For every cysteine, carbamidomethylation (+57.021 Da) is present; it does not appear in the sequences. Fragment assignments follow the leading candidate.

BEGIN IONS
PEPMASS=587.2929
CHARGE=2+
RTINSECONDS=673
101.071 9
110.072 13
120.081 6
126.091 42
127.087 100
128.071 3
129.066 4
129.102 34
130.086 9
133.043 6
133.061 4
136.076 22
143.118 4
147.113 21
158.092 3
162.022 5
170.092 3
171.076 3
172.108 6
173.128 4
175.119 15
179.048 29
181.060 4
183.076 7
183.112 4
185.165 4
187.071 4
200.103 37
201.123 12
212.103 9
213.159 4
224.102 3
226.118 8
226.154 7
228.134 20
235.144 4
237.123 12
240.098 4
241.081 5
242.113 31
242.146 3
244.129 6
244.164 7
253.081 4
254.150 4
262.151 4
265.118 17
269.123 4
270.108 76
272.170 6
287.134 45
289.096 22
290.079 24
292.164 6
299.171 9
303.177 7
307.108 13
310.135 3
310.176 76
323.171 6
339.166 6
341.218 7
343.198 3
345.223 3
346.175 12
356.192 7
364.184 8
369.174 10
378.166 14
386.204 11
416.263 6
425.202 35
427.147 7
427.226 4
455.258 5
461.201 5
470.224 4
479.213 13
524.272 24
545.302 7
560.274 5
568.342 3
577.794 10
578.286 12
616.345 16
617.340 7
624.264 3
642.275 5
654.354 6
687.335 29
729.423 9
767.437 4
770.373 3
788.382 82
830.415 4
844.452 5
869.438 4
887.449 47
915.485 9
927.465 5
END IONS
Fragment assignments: 147.113 -> y1, 310.176 -> y2, 425.202 -> y3, 524.272 -> y4, 687.335 -> y5, 788.382 -> y6, 887.449 -> y7, 287.134 -> b2, 386.204 -> b3, 244.129 -> b4++, 129.102 -> y1-H2O, 130.086 -> y1-NH3, 292.164 -> y2-H2O, 770.373 -> y6-H2O, 869.438 -> y7-H2O, 269.123 -> b2-H2O, 270.108 -> b2-NH3, 369.174 -> b3-NH3, 470.224 -> b4-NH3, 578.286 -> precursor-H2O++, 346.175 -> VTY-H2O internal, 364.184 -> VTY internal, 378.166 -> YVD internal, 479.213 -> TYVD internal, 136.076 -> imm. Y
Best match: DK[+43.0058]VTYVDYK (highly likely)
Modifications: carbamylation on K2
Molecular formula: C53H80N12O18
Error: -0.1 ppm
Bond coverage: 7 of 8
Measured neutral mass: 1172.571 Da
Residues whose order the peaks leave open: D1-K2

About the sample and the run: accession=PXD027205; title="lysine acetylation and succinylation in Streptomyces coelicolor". Sample from Streptomyces coelicolor. The sample: strain: M145; material: mycelium cells; medium: TSB with 50 mM glucose; time: log phase, 2 days. Enzymatic digestion was performed using trypsin. Instrument: Q Exactive HF-X, HCD.